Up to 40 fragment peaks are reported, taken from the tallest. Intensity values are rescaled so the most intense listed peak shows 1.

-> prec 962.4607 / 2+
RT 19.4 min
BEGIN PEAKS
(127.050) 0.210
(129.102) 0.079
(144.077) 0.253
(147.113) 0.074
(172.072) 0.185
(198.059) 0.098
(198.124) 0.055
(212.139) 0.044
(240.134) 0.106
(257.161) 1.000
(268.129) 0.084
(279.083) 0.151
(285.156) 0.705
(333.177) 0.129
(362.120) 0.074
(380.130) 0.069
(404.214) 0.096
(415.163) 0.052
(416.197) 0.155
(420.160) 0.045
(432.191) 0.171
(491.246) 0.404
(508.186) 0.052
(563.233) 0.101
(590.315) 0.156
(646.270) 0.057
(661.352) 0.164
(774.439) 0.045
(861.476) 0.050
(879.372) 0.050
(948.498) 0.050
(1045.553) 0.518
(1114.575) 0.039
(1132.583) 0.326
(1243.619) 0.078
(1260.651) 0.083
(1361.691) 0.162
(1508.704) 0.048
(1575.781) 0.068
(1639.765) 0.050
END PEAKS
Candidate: [Carbamidomethyl]-NIM[Oxidation]MTQSPSSLAVSAGEK
Chance of being right: 0.55
Close rivals: [Carbamidomethyl]-NIMM[Oxidation]TQSPSSLAVSAGEK, 0.30
Localization is not certain.
Precursor neutral mass: 1922.907 Da
Fragment matches under the best match:
129.10: y1-18
144.08: a1
147.11: y1
172.07: b1
257.16: a2
268.13: b2-17
279.08: int. M[Oxidation]M
285.16: b2
333.18: y3
362.12: int. M[Oxidation]MT-18
380.13: int. M[Oxidation]MT
404.21: y4
415.16: b3-17
432.19: b3
491.25: y5
508.19: int. M[Oxidation]MTQ
563.23: b4
590.32: y6
646.27: b5-18
661.35: y7
774.44: y8
861.48: y9
879.37: b7
948.50: y10
1045.55: y11
1114.58: y12-18
1132.58: y12
1243.62: y13-17
1260.65: y13
1361.69: y14
1639.77: y16

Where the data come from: Digestion protease: trypsin. Recorded with HCD fragmentation (instrument: Q Exactive HF).